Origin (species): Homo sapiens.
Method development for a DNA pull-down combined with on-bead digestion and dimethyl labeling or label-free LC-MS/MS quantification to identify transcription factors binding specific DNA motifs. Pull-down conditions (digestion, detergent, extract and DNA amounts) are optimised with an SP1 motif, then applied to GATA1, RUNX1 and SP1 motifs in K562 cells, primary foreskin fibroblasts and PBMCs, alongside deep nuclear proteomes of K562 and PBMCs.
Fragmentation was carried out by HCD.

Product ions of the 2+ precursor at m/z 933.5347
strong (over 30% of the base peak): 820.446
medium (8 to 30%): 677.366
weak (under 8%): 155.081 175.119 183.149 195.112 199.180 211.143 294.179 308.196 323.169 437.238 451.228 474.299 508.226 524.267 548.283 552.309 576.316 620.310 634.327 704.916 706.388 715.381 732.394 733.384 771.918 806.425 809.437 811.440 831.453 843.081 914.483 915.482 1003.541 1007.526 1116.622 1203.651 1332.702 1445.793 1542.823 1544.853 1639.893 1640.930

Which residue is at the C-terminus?
The residue is arginine (R).

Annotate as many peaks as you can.
y1 175.119, y4 474.299, y6 732.394, y7 831.453, y9 1003.541, y10 1116.622, y11 1203.651, y12 1332.702, y13 1445.793, y14 1542.823, y14 2+ 771.918, y15 1639.893, y15 2+ 820.446, y8-H2O 914.483, y8-NH3 915.482, y15-H2O 2+ 811.440, a2 199.180, int. LP-CO 183.149, int. PP 195.112, int. LP 211.143, int. LPP 308.196, int. PPLE 437.238, int. PPLES 524.267

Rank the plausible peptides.
LLPPLESLATVEETVVR
Conf.: secure

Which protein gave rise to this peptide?
Serine/threonine-protein phosphatase 2A 65 kDa regulatory subunit A alpha isoform (PPP2R1A, P30153), residues 89 to 105.

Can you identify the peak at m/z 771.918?
m/z: 771.918 | Ion: y14 2+ | Description: the last 14 residues (PLESLATVEETVVR), charge 2+

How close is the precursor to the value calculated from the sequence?
Calculation gives m/z 933.5328, hence an error of +2.1 ppm.

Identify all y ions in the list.
y1, y4, y6, y7, y9, y10, y11, y12, y13, y14 and y15.